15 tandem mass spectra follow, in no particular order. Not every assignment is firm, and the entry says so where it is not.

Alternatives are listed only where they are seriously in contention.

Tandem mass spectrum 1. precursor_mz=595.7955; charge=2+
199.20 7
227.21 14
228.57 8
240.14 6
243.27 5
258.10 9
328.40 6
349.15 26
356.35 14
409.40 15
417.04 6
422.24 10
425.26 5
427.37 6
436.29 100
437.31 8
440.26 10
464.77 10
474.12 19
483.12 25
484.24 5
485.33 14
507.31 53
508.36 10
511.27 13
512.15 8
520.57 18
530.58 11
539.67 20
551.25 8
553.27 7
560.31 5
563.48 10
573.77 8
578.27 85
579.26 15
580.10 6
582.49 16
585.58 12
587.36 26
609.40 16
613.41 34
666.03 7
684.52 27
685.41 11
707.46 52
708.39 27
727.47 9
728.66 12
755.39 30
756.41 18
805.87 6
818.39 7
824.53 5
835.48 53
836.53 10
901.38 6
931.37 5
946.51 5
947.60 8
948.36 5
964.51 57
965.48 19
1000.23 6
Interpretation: LLEQEAASC[Propionamide]R
Assignment confidence: 75%
Also possible: something else, probability 25%
Assignments: y3 = 436.29 | y5 = 578.27 | y8 = 964.51 | y7 = 835.48 | y4 = 507.31 | y6 = 707.46 | b5 = 613.41 | b7 = 755.39 | y6+i = 708.39 | b6 = 684.52 | y2 = 349.15 | y8^2 = 483.12 | y9^2 = 539.67 | y8+i = 965.48 | b7+i = 756.41 | y5+i = 579.26 | b3 = 356.35 | b2 = 227.21 | b6+i = 685.41 | y4+i = 508.36 | y7+i = 836.53 | y3+i = 437.31 | y8-17 = 947.60 | y7-17 = 818.39 | a2 = 199.20 | a3 = 328.40 | y5-18 = 560.31 | y8-18 = 946.51 | b8-18 = 824.53

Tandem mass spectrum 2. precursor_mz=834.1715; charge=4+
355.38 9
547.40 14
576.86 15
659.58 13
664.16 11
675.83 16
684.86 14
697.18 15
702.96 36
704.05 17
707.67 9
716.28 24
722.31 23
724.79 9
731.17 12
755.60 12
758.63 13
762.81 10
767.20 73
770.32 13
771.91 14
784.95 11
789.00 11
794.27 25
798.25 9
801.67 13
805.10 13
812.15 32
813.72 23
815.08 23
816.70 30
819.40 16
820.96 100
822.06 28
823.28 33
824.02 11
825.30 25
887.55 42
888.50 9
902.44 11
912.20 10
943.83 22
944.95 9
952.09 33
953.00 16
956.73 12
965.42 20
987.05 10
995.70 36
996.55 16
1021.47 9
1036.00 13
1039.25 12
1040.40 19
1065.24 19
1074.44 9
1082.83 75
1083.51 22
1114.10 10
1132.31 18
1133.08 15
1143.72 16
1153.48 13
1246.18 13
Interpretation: QTEELNKQ[Deamidated]VVSSSEQLQSC[Carbamidomethyl]QTEIIELRR
Assignment confidence: 55%
Also possible: Q[Deamidated]TEELNKQVVSSSEQLQSC[Carbamidomethyl]QTEIIELRR, probability 15%; QTEELNKQVVSSSEQLQ[Deamidated]SC[Carbamidomethyl]QTEIIELRR, probability 10%; QTEELN[Deamidated]KQVVSSSEQLQSC[Carbamidomethyl]QTEIIELRR, probability 5%; something else, probability 15%
Assignments under the best match: y18^2 = 1082.83 | y12^2 = 767.20 | y14^2 = 887.55 | y16^2 = 995.70 | y11^2 = 702.96 | y15^2 = 952.09 | y18^3 = 722.31 | b17^2 = 965.42 | y19^2 = 1132.31 | y21^2 = 1246.18 | b10-17 or b20^2 = 1153.48 | y10^2 = 659.58 | y17^2 = 1039.25

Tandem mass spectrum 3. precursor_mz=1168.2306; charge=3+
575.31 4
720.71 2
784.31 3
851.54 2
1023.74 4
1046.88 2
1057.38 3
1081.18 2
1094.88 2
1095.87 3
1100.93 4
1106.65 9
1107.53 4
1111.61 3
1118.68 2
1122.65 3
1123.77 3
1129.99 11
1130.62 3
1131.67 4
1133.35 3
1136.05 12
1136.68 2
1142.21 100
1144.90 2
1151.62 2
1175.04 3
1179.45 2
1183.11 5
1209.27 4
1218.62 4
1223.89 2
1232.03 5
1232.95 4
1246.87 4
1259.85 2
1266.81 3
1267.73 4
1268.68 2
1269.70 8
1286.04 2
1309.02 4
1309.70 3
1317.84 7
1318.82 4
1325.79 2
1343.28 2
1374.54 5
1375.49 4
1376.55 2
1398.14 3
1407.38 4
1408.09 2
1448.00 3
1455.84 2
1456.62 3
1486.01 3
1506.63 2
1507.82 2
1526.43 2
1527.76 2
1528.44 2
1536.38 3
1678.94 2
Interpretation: GEFTGTYITAVTATS[Phospho]NEIKESPLHGTQNTINK
Assignment confidence: 40%
Also possible: GEFTGTYITAVTATSNEIKES[Phospho]PLHGTQNTINK, probability 30%; GEFTGTYITAVTAT[Phospho]SNEIKESPLHGTQNTINK, probability 10%; something else, probability 20%
Assignments under the best match: precursor-98^3 = 1136.05 | y30^3 = 1106.65 | y24^2 = 1317.84 | y20^2 = 1131.67 | b6-18 = 575.31 | y28-98^2 = 1486.01 | y21-98^2 = 1133.35 | y29-98^2 = 1536.38 | y12 = 1309.70 | y26^2 = 1455.84

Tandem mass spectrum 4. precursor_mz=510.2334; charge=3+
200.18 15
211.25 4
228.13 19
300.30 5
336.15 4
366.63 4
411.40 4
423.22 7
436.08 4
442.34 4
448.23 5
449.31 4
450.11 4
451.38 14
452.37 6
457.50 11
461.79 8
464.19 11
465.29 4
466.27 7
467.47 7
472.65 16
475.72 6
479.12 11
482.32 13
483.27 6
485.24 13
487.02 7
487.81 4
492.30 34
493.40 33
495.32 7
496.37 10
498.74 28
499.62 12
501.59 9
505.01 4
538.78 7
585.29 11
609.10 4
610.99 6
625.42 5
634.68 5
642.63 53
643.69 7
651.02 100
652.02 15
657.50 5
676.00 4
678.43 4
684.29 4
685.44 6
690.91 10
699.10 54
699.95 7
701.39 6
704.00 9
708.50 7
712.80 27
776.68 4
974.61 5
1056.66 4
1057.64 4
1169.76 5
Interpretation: unassigned

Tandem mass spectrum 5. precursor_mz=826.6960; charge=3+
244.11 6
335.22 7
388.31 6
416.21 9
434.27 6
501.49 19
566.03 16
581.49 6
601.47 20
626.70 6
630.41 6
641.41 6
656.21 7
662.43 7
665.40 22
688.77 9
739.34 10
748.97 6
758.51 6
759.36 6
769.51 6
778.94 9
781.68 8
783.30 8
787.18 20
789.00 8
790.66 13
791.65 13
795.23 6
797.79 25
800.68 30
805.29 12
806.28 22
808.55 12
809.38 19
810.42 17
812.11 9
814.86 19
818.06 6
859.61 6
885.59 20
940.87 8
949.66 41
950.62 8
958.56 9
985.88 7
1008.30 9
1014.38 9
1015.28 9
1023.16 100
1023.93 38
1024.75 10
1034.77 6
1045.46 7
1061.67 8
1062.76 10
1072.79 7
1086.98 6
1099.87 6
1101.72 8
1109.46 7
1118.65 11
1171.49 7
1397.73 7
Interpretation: YNGVFQEC[Trioxidation]C[Carbamidomethyl]QAEDKGAC[Carbamidomethyl]LLPK
Assignment confidence: 85%
Also possible: something else, probability 15%
Theoretical neutral mass: 2477.0661 Da
Explained intensity: 38%
Backbone bonds with an ion: 12 of 20
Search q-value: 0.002
Protein match: Albumin (ALB, P02769)
Assignments: y17^2 = 1023.16 | y16^2 = 949.66 | y12^2 = 665.40 | y15^2 = 885.59 | y11^2 = 601.47 | y9^2 = 501.49 | y10^2 = 566.03 | b12^2 = 739.34 | b4-18 = 416.21 | b18^2 = 1061.67 | y18^2 = 1072.79 | b3 = 335.22 | b4 = 434.27 | y2 = 244.11 | b5 = 581.49 | y7 = 758.51 | y5 = 630.41

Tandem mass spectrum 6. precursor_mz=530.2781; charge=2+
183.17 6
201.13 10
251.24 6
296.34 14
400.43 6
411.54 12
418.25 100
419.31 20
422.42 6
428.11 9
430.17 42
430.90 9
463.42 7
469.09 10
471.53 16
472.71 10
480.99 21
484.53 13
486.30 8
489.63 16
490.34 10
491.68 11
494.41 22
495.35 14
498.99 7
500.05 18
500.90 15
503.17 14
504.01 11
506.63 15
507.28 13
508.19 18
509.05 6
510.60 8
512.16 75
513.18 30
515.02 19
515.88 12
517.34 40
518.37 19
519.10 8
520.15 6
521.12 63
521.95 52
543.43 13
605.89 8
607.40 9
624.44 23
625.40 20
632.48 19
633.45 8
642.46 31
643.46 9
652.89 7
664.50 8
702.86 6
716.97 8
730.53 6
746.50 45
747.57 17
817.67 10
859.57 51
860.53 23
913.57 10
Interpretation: VTLNDVPC[Propionamide]K
Assignment confidence: 75%
Also possible: something else, probability 25%
Assignments: y3 = 418.25 | precursor-18^2 = 521.12 | y7 = 859.57 | y6 = 746.50 | y7^2 = 430.17 | y4 = 517.34 | b6 = 642.46 | b6-18 = 624.44 | y7+i = 860.53 | y8^2 = 480.99 | y3+i = 419.31 | y5 = 632.48 | y4+i = 518.37 | y6+i = 747.57 | b3-18 = 296.34 | b5 = 543.43 | b8 = 913.57 | b2 = 201.13 | b6+i = 643.46 | y5+i = 633.45 | b2-18 = 183.17

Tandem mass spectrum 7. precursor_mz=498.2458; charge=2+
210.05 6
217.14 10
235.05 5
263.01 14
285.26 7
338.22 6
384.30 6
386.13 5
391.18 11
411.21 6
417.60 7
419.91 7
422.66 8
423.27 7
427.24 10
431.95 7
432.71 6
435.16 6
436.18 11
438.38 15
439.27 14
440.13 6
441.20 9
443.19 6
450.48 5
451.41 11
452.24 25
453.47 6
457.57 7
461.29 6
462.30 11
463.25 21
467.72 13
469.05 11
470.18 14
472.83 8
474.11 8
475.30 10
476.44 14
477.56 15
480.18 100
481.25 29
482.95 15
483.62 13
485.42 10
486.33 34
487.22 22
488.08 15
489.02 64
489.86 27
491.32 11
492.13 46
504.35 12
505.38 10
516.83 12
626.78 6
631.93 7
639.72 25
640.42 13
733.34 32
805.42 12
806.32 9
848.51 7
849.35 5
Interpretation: FDKLPGFGD
Assignment confidence: 99%
Theoretical neutral mass: 994.4760 Da
Explained intensity: 26%
Backbone bonds with an ion: 6 of 8
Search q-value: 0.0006
Protein match: Ovalbumin (SERPINB14, P01012)
Assignments: precursor-18^2 = 489.02 | y5 = 492.13 | b4-18 = 486.33 | y7 = 733.34 | b2 = 263.01 | b4 = 504.35 | b7 = 805.42 | b3 = 391.18 | y8 = 848.51 | y3 = 338.22 | a2 = 235.05

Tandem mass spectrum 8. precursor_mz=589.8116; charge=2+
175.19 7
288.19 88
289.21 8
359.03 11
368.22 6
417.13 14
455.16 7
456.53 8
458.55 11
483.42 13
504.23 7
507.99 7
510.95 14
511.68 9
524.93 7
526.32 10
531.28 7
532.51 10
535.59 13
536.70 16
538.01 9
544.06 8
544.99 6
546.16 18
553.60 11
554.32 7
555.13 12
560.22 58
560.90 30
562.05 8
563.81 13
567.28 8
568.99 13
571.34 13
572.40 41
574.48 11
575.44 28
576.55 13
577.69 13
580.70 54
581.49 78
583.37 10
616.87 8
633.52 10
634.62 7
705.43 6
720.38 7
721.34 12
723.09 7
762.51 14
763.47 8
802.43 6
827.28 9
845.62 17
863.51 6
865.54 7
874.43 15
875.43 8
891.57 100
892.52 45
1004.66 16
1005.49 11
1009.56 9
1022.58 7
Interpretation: unassigned

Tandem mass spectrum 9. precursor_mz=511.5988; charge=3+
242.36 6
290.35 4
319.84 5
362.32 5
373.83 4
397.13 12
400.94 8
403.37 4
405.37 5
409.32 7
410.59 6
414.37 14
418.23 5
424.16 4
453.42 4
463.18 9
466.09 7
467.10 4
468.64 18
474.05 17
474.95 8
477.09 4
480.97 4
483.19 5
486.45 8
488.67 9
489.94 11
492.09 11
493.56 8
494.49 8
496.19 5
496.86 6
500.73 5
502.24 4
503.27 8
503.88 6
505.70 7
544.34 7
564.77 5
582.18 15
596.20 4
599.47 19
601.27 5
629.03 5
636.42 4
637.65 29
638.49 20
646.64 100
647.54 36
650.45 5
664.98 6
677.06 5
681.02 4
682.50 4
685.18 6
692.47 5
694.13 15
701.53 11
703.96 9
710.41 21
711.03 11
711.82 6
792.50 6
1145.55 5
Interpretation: LKEC[Propionamide]C[Carbamidomethyl]DKPVLEK
Assignment confidence: 85%
Also possible: something else, probability 15%
Theoretical neutral mass: 1531.7738 Da
Explained intensity: 35%
Backbone bonds with an ion: 4 of 11
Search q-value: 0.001
Protein match: Albumin (ALB, P49822)
Assignments: y10^2 = 646.64 | y10-18^2 or y10-17^2 = 637.65 | y11^2 = 710.41 | y11^3 = 474.05 | y9^2 = 582.18 | b11^2 = 694.13 | y11-18^2 = 701.53 | b11^3 = 463.18 | b2 = 242.36

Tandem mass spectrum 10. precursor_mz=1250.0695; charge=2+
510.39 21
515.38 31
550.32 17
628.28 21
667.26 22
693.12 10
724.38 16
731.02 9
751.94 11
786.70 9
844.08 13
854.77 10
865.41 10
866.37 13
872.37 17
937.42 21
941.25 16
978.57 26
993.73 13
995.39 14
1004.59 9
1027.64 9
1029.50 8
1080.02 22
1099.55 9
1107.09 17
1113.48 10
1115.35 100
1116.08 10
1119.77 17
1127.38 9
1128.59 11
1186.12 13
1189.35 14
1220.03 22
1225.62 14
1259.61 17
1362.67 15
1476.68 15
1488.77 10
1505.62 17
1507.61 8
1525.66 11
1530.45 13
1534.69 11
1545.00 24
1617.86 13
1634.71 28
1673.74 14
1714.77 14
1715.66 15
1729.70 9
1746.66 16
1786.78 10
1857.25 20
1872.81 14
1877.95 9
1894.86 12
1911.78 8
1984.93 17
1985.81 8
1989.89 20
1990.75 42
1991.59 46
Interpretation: KAAAPAPEEEMDE[Methyl]C[Carbamidomethyl]EQALAAEPK
Assignment confidence: 30%
Also possible: something else, probability 70%
Assignments: y20^2 = 1115.35 | y5 = 515.38 | y14 = 1634.71 | y6 = 628.28 | b6 = 510.39 | y17 = 1989.89 | y13 = 1505.62 | b18 = 1984.93 | y11 = 1259.61 | y15-17 = 1746.66 | y17^2 = 995.39 | y22^2 = 1186.12 | b14-18 = 1525.66 | b9 = 865.41 | y10-17 = 1099.55 | b18+i = 1985.81

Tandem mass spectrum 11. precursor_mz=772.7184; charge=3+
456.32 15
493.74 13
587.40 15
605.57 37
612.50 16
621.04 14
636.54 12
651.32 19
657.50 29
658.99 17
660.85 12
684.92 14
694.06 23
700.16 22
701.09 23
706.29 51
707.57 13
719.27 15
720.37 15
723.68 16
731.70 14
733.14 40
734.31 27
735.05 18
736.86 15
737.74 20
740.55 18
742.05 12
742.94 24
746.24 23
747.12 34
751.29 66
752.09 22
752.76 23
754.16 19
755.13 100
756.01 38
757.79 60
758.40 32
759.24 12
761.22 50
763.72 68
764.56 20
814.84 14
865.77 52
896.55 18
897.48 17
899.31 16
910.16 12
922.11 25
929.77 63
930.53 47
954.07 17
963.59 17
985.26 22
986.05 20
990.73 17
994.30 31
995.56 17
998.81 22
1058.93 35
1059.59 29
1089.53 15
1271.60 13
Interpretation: VTEQESKPVQMM[Dioxidation]YQIGLFR
Assignment confidence: 80%
Also possible: VTEQESKPVQM[Dioxidation]MYQIGLFR, probability 10%
Protein match: Ovalbumin (SERPINB14, P01012)
Assignments under the best match: y15^2 = 929.77 | y12^2 = 757.79 | y14^2 = 865.77 | y17^3 = 706.29 | y5 = 605.57 | y17^2 = 1058.93 | y16^2 = 994.30 | y8 = 1059.59 | y7 = 896.55 | b8 = 899.31 | b5 or y5-18 = 587.40

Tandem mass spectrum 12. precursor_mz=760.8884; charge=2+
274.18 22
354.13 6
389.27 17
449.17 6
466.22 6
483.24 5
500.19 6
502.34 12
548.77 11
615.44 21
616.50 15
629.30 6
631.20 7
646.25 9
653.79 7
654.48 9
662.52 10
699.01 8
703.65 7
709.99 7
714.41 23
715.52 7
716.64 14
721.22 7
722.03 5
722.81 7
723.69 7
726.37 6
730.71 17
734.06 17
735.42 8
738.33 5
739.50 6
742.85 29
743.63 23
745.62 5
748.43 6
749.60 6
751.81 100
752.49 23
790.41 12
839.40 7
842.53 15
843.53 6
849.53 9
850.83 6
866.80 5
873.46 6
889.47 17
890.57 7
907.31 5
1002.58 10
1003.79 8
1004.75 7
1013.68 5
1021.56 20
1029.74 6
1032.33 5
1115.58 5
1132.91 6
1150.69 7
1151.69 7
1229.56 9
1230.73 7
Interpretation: none found

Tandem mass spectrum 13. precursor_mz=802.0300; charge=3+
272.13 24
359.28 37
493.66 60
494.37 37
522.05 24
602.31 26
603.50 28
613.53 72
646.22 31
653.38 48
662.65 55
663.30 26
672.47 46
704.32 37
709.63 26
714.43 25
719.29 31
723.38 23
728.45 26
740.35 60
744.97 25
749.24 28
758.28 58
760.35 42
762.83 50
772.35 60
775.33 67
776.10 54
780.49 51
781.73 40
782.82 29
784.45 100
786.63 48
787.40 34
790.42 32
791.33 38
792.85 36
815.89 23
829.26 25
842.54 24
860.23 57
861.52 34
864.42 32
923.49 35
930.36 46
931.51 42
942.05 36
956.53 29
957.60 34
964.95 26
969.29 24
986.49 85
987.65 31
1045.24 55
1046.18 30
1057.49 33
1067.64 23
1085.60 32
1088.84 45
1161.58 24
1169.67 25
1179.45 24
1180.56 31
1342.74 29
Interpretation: no confident match

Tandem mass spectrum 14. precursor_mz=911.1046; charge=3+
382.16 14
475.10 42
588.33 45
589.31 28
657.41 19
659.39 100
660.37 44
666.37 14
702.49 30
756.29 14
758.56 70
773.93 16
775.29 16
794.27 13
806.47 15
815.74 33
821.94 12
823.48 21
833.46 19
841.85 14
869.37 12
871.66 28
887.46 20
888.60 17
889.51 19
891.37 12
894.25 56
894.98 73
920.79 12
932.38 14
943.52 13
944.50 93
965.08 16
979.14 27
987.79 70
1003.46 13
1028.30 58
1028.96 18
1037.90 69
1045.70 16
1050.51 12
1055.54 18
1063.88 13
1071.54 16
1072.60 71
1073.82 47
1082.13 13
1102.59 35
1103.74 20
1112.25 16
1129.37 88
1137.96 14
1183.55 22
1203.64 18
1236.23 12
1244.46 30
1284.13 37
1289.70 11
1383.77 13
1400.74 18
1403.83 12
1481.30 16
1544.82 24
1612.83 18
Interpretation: C[Carbamidomethyl]QN[Deamidated]SKLEAAVTQAEQQGEVALNDAR
Assignment confidence: 45%
Also possible: C[Carbamidomethyl]Q[Deamidated]NSKLEAAVTQAEQQGEVALNDAR, probability 45%
Assignments under the best match: y6 = 659.39 | y9 = 944.50 | b21^2 = 1129.37 | y10 = 1072.60 | b18^2 = 987.79 | y7 = 758.56 | b16^2 = 894.25 | y5 = 588.33 | y6+i = 660.37 | y4 = 475.10 | b10 = 1102.59 | y15^2 = 815.74 | y8 = 887.46 | b10+i = 1103.74 | a7 = 833.46 | b11 = 1203.64 | y10-17 = 1055.54 | y15-17 = 1612.83 | y13 = 1400.74 | y21-18^2 = 1112.25 | y15-18^2 = 806.47 | b12^2 = 666.37 | b8 = 932.38 | b9 = 1003.46

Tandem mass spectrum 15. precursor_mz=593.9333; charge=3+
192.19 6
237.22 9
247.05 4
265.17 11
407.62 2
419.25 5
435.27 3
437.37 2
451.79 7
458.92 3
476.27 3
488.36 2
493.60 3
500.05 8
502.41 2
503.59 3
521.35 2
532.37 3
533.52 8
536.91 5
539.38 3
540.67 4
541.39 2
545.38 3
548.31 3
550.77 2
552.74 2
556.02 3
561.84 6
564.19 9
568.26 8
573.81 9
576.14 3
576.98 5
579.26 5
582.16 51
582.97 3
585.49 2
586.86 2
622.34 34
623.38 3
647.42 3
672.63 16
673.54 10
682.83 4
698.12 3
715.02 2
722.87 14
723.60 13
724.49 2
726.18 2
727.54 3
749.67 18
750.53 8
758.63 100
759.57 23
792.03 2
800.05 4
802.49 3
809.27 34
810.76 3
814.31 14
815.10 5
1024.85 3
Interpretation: YTATTPDEVHSE[Methyl]C[Carbamidomethyl]QK
Assignment confidence: 40%
Also possible: YTATTPDE[Methyl]VHSEC[Carbamidomethyl]QK, probability 25%; YTATTPD[Methyl]EVHSEC[Carbamidomethyl]QK, probability 15%; something else, probability 20%
Assignments under the best match: y13^2 = 758.63 | y14^2 = 809.27 | y13-18^2 or y13-17^2 = 749.67 | y11^2 = 672.63 | y12^2 = 722.87 | b2 = 265.17 | a2 = 237.22 | y9-18^2 = 564.19 | b4-18 = 419.25 | y3 = 435.27 | y6 = 802.49 | b4 = 437.37

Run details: The sample analysed here came from Canis lupus familiaris. The sample: treatment: GST-galectin 8 pull-down; extract: apical biotinylation and two-step affinity purification. The digesting enzyme was trypsin. Spectra from LTQ Orbitrap Elite, fragmentation method CID. MS2 resolution: low (0.5 m/z tolerance).